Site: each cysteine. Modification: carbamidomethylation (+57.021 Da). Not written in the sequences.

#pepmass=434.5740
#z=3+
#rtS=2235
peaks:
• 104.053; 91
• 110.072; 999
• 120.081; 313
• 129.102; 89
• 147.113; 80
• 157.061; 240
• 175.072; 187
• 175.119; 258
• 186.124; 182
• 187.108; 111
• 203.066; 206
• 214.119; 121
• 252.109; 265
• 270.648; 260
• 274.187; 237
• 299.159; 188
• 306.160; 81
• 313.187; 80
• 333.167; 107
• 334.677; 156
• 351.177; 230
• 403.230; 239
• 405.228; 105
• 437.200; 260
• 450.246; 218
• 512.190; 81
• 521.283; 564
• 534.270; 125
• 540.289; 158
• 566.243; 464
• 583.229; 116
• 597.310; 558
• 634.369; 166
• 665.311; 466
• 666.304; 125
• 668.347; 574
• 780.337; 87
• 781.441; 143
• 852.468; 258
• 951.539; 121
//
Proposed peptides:
- HNVVALAGHEVR (0.99)
Mods: none | Elemental formula: C56H92N20O16 | Calculated mass: 1300.7000 Da | Bond coverage: 10 of 11
Annotation: 110.072 (immonium H), 175.119 (y1+), 186.124 (NV-CO internal), 214.119 (NV internal), 252.109 (b2+), 270.648 (y4++), 274.187 (y2+), 299.159 (y5++), 313.187 (NVV internal), 333.167 (b3-H2O+), 334.677 (y6++), 351.177 (b3+), 403.230 (y3+), 450.246 (b4+), 521.283 (b5+), 540.289 (y4+), 597.310 (y5+), 634.369 (b6+), 668.347 (y6+), 852.468 (y8+), 951.539 (y9+)
Likely also present: SDVEMMR, charge 2, m/z 434.19; its peaks: 203.066 (b2+), 306.160 (y2+), 437.200 (y3+), 566.243 (y4+), 665.311 (y5+), 780.337 (y6+)

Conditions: Sample source (organism): Segatella baroniae B14. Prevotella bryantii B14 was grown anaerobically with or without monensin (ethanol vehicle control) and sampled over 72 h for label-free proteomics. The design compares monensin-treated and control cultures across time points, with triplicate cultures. Experimental condition: strain: B14; material: cells; medium: M2-B. Cleaved with trypsin. Instrument used: Q Exactive HF. Fragmentation used: HCD.